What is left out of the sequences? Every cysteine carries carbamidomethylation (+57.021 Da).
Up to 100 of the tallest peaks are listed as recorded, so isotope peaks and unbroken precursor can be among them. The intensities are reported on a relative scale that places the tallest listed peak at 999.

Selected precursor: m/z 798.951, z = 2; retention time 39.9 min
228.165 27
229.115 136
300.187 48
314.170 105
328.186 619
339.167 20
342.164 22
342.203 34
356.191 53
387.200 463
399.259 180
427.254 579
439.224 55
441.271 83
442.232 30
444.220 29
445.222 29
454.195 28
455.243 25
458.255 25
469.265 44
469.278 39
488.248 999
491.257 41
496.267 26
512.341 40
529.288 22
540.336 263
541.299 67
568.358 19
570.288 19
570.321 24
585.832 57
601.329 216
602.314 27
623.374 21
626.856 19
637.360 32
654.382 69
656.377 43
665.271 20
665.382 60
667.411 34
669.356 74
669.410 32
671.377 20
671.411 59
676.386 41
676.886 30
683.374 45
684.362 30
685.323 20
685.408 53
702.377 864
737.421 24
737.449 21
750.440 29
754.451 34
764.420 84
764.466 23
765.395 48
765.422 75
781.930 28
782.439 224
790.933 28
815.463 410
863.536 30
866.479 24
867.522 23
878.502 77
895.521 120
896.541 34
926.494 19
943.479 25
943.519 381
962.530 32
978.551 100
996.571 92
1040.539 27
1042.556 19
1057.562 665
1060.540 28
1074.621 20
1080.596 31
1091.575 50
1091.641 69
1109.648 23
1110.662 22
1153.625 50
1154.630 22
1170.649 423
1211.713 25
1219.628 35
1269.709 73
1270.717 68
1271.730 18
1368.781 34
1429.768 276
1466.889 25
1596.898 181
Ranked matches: {"IDVVINQITITPDR": 0.99}
Modifications: none | Elemental formula: C70H121N19O23 | Cleavages seen: 10 of 13 | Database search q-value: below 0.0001 | Species: Caulobacter vibrioides | Measured neutral mass: 1595.887 Da | Order not fixed by the main ion series: I1-D2, P12-R14
Peaks accounted for:
b2	229.115
a3	300.187
int(DVV)	314.170
b3	328.186
int(INQ)	356.191
y3	387.200
a4	399.259
b4	427.254
int(INQI)	469.278
y4	488.248
a5	512.341
y9^2	529.288
b5	540.336
y10^2	585.832
y5	601.329
y11-NH3^2	626.856
b6-NH3	637.360
b6	654.382
y12-NH3^2	676.386
y12-NH3^2+i	676.886
y6-H2O	684.362
y6	702.377
b7-H2O	764.420
b7-H2O+i	765.422
b7	782.439
y7	815.463
a8	867.522
b8-NH3	878.502
b8	895.521
y8-NH3	926.494
y8	943.519
b9-H2O	978.551
b9	996.571
y9-NH3	1040.539
y9	1057.562
b10-H2O	1091.641
b10	1109.648
y10-NH3	1153.625
y10-NH3+i	1154.630
y10	1170.649
y11	1269.709
y11+i	1270.717
y11+2i	1271.730
y12	1368.781
p	1596.898

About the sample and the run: The sample was obtained from Caulobacter vibrioides NA1000. The sample: strain: NA1000; material: whole cells. Cleavage enzyme: trypsin. Tandem mass spectra were obtained on timsTOF Pro.